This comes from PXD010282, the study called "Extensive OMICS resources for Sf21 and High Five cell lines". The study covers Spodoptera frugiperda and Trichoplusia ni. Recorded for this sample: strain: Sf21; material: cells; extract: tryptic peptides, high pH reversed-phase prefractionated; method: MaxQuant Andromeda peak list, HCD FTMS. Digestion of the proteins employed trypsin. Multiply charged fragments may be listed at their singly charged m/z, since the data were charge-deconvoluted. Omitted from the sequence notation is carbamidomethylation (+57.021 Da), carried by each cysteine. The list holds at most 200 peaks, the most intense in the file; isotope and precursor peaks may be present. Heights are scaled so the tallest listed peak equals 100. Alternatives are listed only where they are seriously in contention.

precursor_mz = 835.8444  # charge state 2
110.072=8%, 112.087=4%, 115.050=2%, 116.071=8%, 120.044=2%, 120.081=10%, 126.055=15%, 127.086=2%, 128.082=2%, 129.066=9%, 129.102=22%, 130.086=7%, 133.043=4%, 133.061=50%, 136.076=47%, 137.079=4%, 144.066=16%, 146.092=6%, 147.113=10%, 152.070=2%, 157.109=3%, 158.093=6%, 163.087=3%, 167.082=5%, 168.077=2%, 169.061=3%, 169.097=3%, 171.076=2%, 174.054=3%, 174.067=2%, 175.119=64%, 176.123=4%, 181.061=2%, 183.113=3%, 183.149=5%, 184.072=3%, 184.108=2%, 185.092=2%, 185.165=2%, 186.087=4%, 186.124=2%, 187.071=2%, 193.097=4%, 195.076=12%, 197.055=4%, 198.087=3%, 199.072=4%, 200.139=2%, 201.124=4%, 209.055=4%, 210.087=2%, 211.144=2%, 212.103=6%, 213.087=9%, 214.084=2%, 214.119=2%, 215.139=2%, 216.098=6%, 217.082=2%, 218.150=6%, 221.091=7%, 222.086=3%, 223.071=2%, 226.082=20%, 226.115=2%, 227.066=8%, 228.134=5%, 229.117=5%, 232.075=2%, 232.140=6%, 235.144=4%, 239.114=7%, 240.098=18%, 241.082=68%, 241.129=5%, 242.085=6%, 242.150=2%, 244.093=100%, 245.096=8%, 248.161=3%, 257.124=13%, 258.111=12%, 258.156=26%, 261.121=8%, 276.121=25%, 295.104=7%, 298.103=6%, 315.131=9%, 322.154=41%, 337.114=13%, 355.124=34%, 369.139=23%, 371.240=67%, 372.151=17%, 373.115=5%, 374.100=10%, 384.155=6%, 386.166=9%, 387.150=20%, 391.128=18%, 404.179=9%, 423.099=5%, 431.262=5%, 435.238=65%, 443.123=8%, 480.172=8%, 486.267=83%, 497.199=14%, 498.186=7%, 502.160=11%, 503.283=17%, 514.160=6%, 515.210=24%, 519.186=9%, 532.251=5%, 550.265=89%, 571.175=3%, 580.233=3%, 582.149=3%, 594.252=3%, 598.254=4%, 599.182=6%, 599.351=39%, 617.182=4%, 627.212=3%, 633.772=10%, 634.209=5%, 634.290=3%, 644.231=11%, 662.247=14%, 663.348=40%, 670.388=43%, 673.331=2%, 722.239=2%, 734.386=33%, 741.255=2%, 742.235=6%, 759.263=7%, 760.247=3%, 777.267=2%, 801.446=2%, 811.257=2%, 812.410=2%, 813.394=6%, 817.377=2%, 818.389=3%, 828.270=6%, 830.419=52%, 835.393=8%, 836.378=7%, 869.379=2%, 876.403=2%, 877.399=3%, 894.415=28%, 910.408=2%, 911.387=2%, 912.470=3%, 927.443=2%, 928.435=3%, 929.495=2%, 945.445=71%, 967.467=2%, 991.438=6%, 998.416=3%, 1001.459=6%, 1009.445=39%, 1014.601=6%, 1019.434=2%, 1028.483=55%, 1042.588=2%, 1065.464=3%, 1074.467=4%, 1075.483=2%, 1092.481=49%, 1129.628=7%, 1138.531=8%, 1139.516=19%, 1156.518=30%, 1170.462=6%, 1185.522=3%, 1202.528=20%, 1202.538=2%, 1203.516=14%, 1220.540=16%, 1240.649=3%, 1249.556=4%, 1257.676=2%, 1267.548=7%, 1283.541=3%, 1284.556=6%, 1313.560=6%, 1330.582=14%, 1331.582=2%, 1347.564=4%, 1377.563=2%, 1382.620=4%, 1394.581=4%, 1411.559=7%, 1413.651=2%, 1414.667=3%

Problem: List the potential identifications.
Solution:
* [+42.0106]-TDQQM[+15.9949]DCALDLM[+15.9949]R	confident, 99%

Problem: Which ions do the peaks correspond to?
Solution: 112.087 -> imm(R-NH3), 116.071 -> a1, 133.043 -> imm(C(cam)), 144.066 -> b1, 157.109 -> y1-H2O, 158.093 -> y1-NH3, 175.119 -> y1, 176.123 -> y1 13C, 241.082 -> b2-H2O, 242.085 -> b2-H2O 13C, 258.156 -> y2-CH4SO, 322.154 -> y2, 369.139 -> b3-H2O, 371.240 -> y3-CH4SO, 372.151 -> int. DQQ, 387.150 -> b3, 391.128 -> int. QM[+15.9949]D, 423.099 -> int. M[+15.9949]DC, 435.238 -> y3, 486.267 -> y4-CH4SO, 497.199 -> b4-H2O, 498.186 -> b4-NH3, 515.210 -> b4, 519.186 -> int. DQQM[+15.9949], 532.251 -> y4-H2O, 550.265 -> y4, 599.351 -> y5-CH4SO, 633.772 -> y10-H2O++, 644.231 -> b5-H2O, 662.247 -> b5, 663.348 -> y5, 670.388 -> y6-CH4SO, 734.386 -> y6, 759.263 -> b6-H2O, 760.247 -> b6-NH3, 777.267 -> b6, 830.419 -> y7-CH4SO, 876.403 -> y7-H2O, 894.415 -> y7, 945.445 -> y8-CH4SO, 991.438 -> y8-H2O, 1009.445 -> y8, 1092.481 -> y9-CH4SO, 1220.540 -> y10-CH4SO, 1394.581 -> y11-H2O

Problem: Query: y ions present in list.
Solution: y1, y2, y3, y4, y5, y6, y7 and y8.

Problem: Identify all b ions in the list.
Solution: b1, b3, b4, b5 and b6.

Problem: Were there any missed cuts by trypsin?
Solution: No site was missed.